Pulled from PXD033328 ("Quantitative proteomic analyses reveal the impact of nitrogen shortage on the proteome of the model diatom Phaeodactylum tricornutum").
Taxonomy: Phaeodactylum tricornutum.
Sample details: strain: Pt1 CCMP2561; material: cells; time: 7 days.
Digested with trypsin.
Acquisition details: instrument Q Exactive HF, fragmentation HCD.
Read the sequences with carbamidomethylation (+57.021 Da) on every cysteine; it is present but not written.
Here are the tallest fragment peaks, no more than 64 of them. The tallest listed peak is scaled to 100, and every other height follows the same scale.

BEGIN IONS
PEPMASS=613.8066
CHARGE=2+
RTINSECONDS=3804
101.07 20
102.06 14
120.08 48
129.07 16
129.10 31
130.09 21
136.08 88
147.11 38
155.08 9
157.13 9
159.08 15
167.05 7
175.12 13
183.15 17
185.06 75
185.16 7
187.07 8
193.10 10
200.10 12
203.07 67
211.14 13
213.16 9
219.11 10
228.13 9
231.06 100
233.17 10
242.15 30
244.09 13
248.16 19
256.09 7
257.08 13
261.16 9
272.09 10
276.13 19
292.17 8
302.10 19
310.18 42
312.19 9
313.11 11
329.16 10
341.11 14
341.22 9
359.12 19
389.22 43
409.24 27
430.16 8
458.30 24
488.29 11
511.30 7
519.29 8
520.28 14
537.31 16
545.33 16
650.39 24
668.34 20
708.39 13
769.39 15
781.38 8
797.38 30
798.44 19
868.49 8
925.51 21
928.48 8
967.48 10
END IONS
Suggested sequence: DDAGAFLQVYK
Match confidence: 0.99
Mods: none | Formula: C56H83N13O18 | Calculated mass: 1225.5979 Da | Matched intensity: 66% | Bonds covered: 9 of 10 | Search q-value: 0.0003 | Observed mass: 1225.599 Da | Residues whose order the peaks leave open: none
Ion assignments:
- imm Q, 101.07
- imm F, 120.08
- int. AG, 129.07
- y1-H2O, 129.10
- y1-NH3, 130.09
- imm Y, 136.08
- y1, 147.11
- int. DA-CO, 159.08
- int. DA, 187.07
- int. AGA, 200.10
- a2, 203.07
- int. AF, 219.11
- int. QV, 228.13
- b2, 231.06
- int. FL-CO, 233.17
- int. LQ, 242.15
- int. DAG, 244.09
- int. FL, 261.16
- int. GAF, 276.13
- y2-H2O, 292.17
- b3, 302.10
- y2, 310.18
- b4-H2O, 341.11
- int. LQV, 341.22
- b4, 359.12
- int. FLQ, 389.22
- y3, 409.24
- b5, 430.16
- int. FLQV, 488.29
- y4-H2O, 519.29
- y4-NH3, 520.28
- y4, 537.31
- y5, 650.39
- y7, 868.49
- y8, 925.51
Probably co-isolated: DGRPIEELGYYSPITK, 3+, precursor 613.31. Ions: y2 248.16, b3 329.16, y4 458.30, y5 545.33, b6 668.34, y6 708.39, b7 797.38, y8 928.48, b9 967.48